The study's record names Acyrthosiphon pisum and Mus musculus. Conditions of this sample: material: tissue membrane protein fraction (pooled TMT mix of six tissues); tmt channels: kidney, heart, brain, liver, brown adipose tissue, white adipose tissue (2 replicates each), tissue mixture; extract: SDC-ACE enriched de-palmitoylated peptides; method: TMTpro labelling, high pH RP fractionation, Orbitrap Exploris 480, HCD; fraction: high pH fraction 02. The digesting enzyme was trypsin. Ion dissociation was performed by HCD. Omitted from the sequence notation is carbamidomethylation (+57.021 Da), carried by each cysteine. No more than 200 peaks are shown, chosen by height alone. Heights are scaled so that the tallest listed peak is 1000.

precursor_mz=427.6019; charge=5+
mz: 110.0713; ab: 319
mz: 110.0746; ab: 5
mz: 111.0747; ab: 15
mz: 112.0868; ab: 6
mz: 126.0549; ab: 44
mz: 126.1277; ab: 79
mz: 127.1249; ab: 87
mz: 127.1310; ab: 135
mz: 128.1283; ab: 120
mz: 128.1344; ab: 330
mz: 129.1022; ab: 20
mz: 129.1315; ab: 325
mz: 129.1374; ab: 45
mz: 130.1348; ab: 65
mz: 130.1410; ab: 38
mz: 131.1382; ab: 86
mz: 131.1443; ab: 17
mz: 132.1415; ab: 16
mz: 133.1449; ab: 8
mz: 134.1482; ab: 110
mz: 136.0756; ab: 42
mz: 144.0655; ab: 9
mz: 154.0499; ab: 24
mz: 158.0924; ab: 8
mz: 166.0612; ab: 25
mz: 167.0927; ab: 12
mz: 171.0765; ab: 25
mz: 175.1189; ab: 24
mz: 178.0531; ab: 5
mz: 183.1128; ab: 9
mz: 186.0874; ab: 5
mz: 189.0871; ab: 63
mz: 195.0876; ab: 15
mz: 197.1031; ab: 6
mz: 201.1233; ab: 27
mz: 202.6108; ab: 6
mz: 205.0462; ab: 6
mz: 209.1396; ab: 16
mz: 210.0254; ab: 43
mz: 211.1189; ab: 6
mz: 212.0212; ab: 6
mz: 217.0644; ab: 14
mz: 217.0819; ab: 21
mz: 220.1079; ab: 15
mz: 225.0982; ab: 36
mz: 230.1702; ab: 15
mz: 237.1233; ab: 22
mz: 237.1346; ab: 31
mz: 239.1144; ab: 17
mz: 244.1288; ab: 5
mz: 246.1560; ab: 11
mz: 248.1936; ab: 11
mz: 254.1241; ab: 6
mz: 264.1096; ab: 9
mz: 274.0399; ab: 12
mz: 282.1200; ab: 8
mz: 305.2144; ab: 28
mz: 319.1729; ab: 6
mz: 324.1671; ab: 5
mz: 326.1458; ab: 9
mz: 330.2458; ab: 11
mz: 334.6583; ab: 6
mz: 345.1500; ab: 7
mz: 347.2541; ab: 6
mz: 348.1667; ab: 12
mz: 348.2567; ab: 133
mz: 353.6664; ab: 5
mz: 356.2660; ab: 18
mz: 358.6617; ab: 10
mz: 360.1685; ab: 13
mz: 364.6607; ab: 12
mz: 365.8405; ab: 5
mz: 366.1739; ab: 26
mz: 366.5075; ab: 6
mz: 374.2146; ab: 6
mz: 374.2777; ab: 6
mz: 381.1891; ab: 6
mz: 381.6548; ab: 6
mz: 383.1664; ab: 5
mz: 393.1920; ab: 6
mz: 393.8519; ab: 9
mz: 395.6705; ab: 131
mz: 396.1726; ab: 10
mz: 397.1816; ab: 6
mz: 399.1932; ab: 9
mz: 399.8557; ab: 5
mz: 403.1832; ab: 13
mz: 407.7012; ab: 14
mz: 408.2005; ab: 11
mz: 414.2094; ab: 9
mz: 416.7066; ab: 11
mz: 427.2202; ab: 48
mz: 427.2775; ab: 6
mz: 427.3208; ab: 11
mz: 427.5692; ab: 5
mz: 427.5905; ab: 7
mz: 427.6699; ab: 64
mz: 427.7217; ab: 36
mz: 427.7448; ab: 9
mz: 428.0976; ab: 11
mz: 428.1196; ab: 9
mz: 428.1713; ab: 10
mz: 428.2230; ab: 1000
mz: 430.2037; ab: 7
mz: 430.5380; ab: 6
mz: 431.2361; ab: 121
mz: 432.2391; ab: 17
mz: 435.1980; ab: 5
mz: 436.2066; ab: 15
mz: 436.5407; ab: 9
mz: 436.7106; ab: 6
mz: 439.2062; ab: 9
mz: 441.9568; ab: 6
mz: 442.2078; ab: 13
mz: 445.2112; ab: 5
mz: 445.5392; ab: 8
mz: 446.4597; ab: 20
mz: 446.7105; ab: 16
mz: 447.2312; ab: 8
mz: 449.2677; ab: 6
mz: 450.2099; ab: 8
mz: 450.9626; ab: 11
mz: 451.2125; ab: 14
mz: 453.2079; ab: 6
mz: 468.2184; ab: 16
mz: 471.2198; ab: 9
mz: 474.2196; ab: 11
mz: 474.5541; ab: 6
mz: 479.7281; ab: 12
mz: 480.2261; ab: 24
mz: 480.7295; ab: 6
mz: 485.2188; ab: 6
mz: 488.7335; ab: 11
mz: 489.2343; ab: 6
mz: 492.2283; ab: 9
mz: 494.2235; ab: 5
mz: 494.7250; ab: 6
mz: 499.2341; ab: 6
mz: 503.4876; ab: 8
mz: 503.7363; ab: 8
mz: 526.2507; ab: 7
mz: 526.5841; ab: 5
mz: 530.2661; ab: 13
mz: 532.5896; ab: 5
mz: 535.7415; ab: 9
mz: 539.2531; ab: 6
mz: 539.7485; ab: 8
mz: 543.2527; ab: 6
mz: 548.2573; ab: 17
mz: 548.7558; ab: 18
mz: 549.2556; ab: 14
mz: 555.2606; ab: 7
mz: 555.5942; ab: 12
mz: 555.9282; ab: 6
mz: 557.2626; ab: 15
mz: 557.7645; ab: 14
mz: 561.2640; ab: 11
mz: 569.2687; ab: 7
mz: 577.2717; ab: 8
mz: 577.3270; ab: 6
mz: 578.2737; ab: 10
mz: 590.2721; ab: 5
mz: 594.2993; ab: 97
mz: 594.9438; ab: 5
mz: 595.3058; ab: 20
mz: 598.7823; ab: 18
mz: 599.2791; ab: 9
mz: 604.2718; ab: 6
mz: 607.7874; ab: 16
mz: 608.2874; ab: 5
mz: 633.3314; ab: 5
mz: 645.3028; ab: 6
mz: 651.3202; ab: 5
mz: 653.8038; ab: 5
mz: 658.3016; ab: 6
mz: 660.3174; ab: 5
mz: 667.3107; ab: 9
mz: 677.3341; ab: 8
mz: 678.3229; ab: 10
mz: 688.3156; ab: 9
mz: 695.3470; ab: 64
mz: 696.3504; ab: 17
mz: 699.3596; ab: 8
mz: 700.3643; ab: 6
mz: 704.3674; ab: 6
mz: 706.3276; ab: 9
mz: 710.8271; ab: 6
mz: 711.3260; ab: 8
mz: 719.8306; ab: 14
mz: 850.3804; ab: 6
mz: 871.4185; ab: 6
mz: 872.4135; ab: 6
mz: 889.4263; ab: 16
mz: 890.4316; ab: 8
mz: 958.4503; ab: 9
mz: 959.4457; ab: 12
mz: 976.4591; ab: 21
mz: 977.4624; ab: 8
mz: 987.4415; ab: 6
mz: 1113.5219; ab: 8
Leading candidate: SEVHSGVSHTHSGHTYGQAR (confident)
Mods: none; Formula: C88H132N32O31; Monoisotopic mass: 2132.9736 Da; Intensity explained: 24%; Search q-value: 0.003; Species: Homo sapiens; Observed mass: 2132.973 Da; Termini: one end was not made by the enzyme; Order not shown by the fragments: S1-E2, V3-H4, S5-V7
Fragment assignments:
ion	m/z
H immonium	110.0713
H immonium iso1	111.0747
R-NH3 immonium	112.0868
Y immonium	136.0756
y1-NH3	158.0924
y1	175.1189
a2	189.0871
b2	217.0819
int(SGV)	244.1288
y2	246.1560
int(HSG-H2O)	264.1096
int(HSG)	282.1200
int(VHS)	324.1671
int(SHT)	326.1458
int(EVH-H2O)	348.1667
int(EVH)	366.1739
y3	374.2146
int(VHSG)	381.1891
int(THSG)	383.1664
y7-H2O 2+	407.7012
y7-H2O 2+ iso1	408.2005
y4-NH3	414.2094
y7 2+	416.7066
y4	431.2361
y4 iso1	432.2391
b4-H2O	435.1980
y12 3+	451.2125
b4	453.2079
y9-H2O 2+	479.7281
y13 3+	480.2261
y9 2+	488.7335
y9 2+ iso1	489.2343
y10-H2O 2+	548.2573
y10-H2O 2+ iso1	548.7558
y10-H2O 2+ iso2	549.2556
y10 2+	557.2626
y10 2+ iso1	557.7645
y16 3+	561.2640
y5-NH3	577.2717
y5	594.2993
y5 iso1	595.3058
y11-H2O 2+	598.7823
y11-H2O 2+ iso1	599.2791
y11 2+	607.7874
y11 2+ iso1	608.2874
y12-H2O 2+	667.3107
y6-H2O	677.3341
b7-H2O	678.3229
y6	695.3470
y6 iso1	696.3504
y13-H2O 2+	710.8271
y13-H2O 2+ iso1	711.3260
y13 2+	719.8306
y8-H2O	871.4185
y8	889.4263
y8 iso1	890.4316
y9-H2O	958.4503
y9	976.4591
y9 iso1	977.4624
y10	1113.5219